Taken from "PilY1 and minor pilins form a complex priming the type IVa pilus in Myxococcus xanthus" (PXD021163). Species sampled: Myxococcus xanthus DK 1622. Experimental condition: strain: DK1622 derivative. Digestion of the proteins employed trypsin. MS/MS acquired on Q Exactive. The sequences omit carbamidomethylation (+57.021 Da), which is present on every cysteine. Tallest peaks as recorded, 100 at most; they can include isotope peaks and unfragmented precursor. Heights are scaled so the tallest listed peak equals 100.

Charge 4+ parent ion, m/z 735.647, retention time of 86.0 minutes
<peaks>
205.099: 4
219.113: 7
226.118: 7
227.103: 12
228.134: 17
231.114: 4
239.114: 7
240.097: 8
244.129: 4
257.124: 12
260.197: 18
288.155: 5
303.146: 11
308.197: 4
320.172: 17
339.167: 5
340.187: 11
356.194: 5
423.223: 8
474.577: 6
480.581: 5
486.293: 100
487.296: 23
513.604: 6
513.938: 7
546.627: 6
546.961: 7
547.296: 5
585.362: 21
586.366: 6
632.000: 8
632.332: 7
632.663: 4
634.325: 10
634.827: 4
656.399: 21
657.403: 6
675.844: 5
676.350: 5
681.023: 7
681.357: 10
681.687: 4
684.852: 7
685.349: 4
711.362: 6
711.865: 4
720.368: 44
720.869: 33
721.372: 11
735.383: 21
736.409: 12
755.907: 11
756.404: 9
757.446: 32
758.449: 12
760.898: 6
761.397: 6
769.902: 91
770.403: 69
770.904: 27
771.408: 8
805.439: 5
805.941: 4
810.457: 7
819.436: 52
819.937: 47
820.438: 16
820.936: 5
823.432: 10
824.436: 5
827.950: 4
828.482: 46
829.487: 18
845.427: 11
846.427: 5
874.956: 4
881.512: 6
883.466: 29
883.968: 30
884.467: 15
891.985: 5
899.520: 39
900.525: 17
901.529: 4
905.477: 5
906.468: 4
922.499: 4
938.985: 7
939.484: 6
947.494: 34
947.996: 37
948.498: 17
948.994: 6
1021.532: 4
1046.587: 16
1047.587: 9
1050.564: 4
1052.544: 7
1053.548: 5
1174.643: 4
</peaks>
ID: YRPGEGGKPPIDTAVVQQFAATAVPELK
Estimated confidence: 0.99
Modifications: none; Explained intensity: 88%; Organism: Myxococcus xanthus; Neutral mass: 2938.559 Da; Stretches of unproven order: Y1-R2, P3-K8, P9-D12, P25-E26, L27-K28
Marked peaks:
mz,ion
219.11,int(FA)
226.12,int(AAT-H2O)
227.10,int(PE)
228.13,int(VQ)
244.13,int(AAT)
257.12,int(QQ)
260.20,y(2)
303.15,b(2)-NH3
308.20,int(PPI)
320.17,b(2)
340.19,int(PEL)
356.19,int(VQQ)
423.22,int(PPID)
480.58,b(14)(3+)
486.29,y(4)
487.30,y(4) 13C
513.60,b(15)(3+)
513.94,b(15)(3+) 13C
546.63,b(16)(3+)
546.96,b(16)(3+) 13C
547.30,b(16)(3+) 13C2
585.36,y(5)
586.37,y(5) 13C
632.00,b(18)(3+)
632.33,b(18)(3+) 13C
632.66,b(18)(3+) 13C2
634.33,b(12)(2+)
634.83,b(12)(2+) 13C
656.40,y(6)
657.40,y(6) 13C
675.84,b(13)-H2O(2+)
676.35,b(13)-H2O(2+) 13C
681.02,b(19)(3+)
681.36,b(19)(3+) 13C
681.69,b(19)(3+) 13C2
684.85,b(13)(2+)
685.35,b(13)(2+) 13C
711.36,b(14)-H2O(2+)
711.87,b(14)-H2O(2+) 13C
720.37,b(14)(2+)
720.87,b(14)(2+) 13C
721.37,b(14)(2+) 13C2
757.45,y(7)
758.45,y(7) 13C
760.90,b(15)-H2O(2+)
761.40,b(15)-H2O(2+) 13C
769.90,b(15)(2+)
770.40,b(15)(2+) 13C
770.90,b(15)(2+) 13C2
771.41,b(15)(2+) 13C3
819.44,b(16)(2+)
819.94,b(16)(2+) 13C
820.44,b(16)(2+) 13C2
820.94,b(16)(2+) 13C3
828.48,y(8)
829.49,y(8) 13C
845.43,b(8)
846.43,b(8) 13C
874.96,b(17)-NH3(2+)
881.51,y(9)-H2O
883.47,b(17)(2+)
883.97,b(17)(2+) 13C
884.47,b(17)(2+) 13C2
899.52,y(9)
900.53,y(9) 13C
901.53,y(9) 13C2
938.99,b(18)-NH3(2+)
939.48,b(18)-NH3(2+) 13C
947.49,b(18)(2+)
948.00,b(18)(2+) 13C
948.50,b(18)(2+) 13C2
948.99,b(18)(2+) 13C3
1046.59,y(10)
1047.59,y(10) 13C
1174.64,y(11)